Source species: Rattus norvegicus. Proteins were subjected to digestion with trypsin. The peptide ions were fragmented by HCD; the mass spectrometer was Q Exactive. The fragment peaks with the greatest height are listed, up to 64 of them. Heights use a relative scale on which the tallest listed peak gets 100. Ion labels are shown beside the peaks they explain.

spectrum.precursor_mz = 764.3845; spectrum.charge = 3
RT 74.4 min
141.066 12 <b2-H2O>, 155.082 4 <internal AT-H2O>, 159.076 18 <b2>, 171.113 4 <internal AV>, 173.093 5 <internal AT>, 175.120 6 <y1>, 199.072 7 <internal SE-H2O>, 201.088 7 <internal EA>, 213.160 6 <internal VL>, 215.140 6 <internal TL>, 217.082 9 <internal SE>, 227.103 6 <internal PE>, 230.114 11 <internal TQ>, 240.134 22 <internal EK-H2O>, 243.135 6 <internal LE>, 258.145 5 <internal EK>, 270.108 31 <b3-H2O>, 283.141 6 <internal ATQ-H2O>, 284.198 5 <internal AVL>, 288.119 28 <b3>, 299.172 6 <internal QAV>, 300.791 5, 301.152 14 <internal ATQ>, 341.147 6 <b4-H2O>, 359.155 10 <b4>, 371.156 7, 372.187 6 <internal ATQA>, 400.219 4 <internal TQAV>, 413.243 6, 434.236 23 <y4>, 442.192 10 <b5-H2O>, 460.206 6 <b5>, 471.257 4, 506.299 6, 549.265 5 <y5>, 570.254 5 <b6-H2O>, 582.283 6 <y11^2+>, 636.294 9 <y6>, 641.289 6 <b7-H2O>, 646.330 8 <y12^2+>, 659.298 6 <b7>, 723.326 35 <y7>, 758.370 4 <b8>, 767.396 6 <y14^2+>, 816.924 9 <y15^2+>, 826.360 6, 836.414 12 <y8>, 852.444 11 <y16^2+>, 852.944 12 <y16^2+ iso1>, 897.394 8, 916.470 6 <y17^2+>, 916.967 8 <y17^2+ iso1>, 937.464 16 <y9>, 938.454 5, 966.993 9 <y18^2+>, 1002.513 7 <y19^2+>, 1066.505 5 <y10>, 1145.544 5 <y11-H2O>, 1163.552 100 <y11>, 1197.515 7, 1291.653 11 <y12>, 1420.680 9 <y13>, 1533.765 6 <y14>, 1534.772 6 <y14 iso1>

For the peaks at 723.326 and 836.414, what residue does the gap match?
The spacing of 113.088 matches leucine or isoleucine (L/I), whose residue mass is 113.084.

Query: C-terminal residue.
That is arginine (R).

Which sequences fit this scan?
ASEATQAVLEKPETLSSDASTR (prob. 99%)

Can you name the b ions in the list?
b2, b3, b4, b5, b7 and b8.

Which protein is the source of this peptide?
Very long-chain specific acyl-CoA dehydrogenase, mitochondrial (Acadvl, P45953), residues 41 to 62.

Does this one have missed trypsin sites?
No missed sites.